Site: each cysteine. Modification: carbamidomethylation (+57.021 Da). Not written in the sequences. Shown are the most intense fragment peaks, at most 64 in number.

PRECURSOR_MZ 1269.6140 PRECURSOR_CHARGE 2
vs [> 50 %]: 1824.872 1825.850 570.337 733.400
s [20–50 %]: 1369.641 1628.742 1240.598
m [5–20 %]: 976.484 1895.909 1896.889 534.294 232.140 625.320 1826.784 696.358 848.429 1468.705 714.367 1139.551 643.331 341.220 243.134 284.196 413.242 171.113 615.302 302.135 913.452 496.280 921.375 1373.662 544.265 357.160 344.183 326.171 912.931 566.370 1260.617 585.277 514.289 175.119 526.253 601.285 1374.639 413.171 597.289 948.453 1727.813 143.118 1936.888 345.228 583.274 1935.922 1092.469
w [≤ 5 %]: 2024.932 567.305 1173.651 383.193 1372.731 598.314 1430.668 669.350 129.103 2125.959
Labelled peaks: y15 = 1824.872 | y5 = 570.337 | y6 = 733.400 | y11 = 1369.641 | y13 = 1628.742 | y10 = 1240.598 | y8 = 976.484 | y16 = 1895.909 | y2 = 232.140 | b6-H2O = 625.320 | b7-H2O = 696.358 | y7 = 848.429 | y12 = 1468.705 | b7 = 714.367 | y9 = 1139.551 | b6 = 643.331 | int. LE = 243.134 | b3 = 284.196 | b4 = 413.242 | b2 = 171.113 | int. TEA = 302.135 | b5-H2O = 496.280 | int. PVC = 357.160 | int. LET = 344.183 | int. LET-H2O = 326.171 | y15++ = 912.931 | precursor-H2O++ = 1260.617 | b5 = 514.289 | y1 = 175.119 | y16++ = 948.453 | y14 = 1727.813 | a2 = 143.118 | y3 = 345.228 | y17 = 2024.932
Suggested sequence: AVLETEAPVCVETYQDYPQLGR [99%]
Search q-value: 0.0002 | Protein: Eukaryotic peptide chain release factor GTP-binding subunit (SUP35, P05453) | Specificity: one end was not made by the enzyme | Order taken from the database: A1-V2, P18-Q19

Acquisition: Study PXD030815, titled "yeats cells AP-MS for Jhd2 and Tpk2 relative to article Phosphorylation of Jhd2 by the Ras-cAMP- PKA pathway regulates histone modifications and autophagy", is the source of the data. Source organism: Saccharomyces cerevisiae. Sample details: material: affinity-purified protein complexes from cell lysate; medium: YPD rich medium; time: grown to OD600 1.0; extract: anti-FLAG or IgG bead affinity purification, on-bead trypsin digest. The proteins had been digested by trypsin. The instrument in this experiment was Q Exactive HF; ions were fragmented by HCD.